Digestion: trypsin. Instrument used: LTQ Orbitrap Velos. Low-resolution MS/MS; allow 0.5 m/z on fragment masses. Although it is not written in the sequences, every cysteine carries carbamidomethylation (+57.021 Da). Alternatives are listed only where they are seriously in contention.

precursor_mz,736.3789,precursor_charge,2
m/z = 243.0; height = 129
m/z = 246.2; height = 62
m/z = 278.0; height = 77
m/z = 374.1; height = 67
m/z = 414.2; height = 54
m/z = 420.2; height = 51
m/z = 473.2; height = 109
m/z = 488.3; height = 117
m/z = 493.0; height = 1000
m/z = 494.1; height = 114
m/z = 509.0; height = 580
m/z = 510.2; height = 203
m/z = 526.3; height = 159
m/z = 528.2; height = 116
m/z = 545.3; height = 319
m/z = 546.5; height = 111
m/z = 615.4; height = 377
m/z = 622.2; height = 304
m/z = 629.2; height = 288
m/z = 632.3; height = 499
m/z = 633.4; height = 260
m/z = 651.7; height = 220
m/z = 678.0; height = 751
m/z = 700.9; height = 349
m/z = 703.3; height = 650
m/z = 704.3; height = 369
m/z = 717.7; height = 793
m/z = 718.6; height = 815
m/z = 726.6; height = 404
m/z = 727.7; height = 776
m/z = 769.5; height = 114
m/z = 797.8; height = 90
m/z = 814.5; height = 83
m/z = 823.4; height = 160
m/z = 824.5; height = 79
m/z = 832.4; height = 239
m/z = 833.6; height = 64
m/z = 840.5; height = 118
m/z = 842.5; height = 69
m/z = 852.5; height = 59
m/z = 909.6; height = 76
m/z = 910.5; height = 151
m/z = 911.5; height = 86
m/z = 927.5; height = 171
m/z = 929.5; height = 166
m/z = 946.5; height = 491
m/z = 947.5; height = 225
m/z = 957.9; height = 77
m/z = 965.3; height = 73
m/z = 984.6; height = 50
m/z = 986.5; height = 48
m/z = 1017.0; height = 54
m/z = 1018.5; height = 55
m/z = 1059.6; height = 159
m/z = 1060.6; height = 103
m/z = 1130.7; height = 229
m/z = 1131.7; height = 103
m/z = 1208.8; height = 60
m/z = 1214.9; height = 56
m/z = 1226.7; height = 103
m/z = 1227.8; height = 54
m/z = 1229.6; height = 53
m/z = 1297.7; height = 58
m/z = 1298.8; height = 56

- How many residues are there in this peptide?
  Residues: 14.

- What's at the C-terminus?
  That is arginine (R).

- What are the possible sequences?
  LEVALNEASGNQAR [very high]

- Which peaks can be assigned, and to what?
  y2 246.2
y3 374.1
y4 488.3
y5 545.3
y6 632.3
y7 703.3
y8 832.4
y9 946.5
y10 1059.6
y11 1130.7
y12 1229.6
y12(2+) 615.4
b2 243.0
b5 526.3
b7 769.5
b8 840.5
b9 927.5
b10 984.6
b12 1226.7
b13 1297.7
y5-17 528.2
y8-18 814.5
b8-17 823.4
b9-18 909.6
b9-17 910.5
b12-18 1208.8
p-18(2+) 727.7
y5 13C 546.5
y6 13C 633.4
y7 13C 704.3
b8-17 13C 824.5
b9-17 13C 911.5
y9 13C 947.5
y10 13C 1060.6
y11 13C 1131.7
b12 13C 1227.8
b13 13C 1298.8

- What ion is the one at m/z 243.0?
  It is b2 at m/z 243.0: the first 2 residues (LE), charge 1+.

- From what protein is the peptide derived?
  MAR-binding filament-like protein 1-1 (POPTR_001G179600, B9GEK9, Populus trichocarpa), residues 427 to 440; it is shared, with other genes numbering 3.

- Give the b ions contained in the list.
  b2, b5, b7, b8, b9, b10, b12 and b13.

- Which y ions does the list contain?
  y2, y3, y4, y5, y6, y7, y8, y9, y10, y11 and y12.